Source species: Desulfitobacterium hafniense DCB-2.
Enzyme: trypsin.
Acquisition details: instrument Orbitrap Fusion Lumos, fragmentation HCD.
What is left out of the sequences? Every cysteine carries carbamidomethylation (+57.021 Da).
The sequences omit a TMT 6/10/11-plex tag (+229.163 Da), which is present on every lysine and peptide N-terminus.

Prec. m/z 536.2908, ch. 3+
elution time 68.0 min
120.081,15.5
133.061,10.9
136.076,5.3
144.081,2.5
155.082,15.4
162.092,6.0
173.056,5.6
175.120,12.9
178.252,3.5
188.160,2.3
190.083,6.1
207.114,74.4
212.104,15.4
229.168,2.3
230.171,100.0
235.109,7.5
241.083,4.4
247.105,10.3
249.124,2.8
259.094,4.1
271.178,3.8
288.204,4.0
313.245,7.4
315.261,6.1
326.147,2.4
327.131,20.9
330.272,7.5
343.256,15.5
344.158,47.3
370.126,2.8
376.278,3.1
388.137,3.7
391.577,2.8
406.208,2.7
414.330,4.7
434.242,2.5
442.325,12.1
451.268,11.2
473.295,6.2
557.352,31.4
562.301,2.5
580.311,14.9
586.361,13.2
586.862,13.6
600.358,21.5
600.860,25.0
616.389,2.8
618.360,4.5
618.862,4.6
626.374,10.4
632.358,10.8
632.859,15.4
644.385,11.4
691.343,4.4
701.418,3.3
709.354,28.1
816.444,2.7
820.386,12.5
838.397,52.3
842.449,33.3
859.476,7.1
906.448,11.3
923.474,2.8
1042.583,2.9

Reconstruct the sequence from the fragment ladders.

The neutral mass of the precursor (m/z 536.2908, 3+) is 1605.851 Da.

The y-ion series, read from the C-terminus, with a start of 19.018 (water plus a proton):
y1 133.061: +114.043 = N
y2 190.083: +57.022 = G
y3 247.105: +57.022 = G
y4 344.158: +97.053 = P
y5 701.418: +357.260 = K(+229.16)
y6 816.444: +115.026 = D
Delta mass, final y ion to intact peptide (MH+): 790.41 = a gap, not read here

Reading the b ions from the N-terminus, with a proton (1.007) as the start:
b1 343.256: +342.249 = L/I with the terminal +229.16
b2 442.325: +99.069 = V
b3 557.352: +115.027 = D
b4 644.385: +87.033 = S
b6 906.448: +262.063 = a gap that may be D + M(+15.99), or M + M (this step gives no order)

Across the two ladders, b 644.385 to the complement of y 816.444: 147.04 = M(+15.99)

The sequence assigned to this spectrum is LVDSM(ox)DKPGGN, and its computed mass is 1605.844 Da. Note that the steps do not separate L from I.

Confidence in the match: 0.99
Peak annotations:
y1 133.061
y2-NH3 173.056
y2 190.083
int. PGG 212.104
intact tag 230.171
y3 247.105
a1 315.261
y4-H2O 326.147
y4-NH3 327.131
b1 343.256
y4 344.158
a2 414.330
b2 442.325
b3 557.352
a4 616.389
b4-H2O 626.374
b7^2+ 632.358
b7^2+ isotope 632.859
b4 644.385
y5 701.418
y6 816.444
b6-CH4SO 842.449
b6 906.448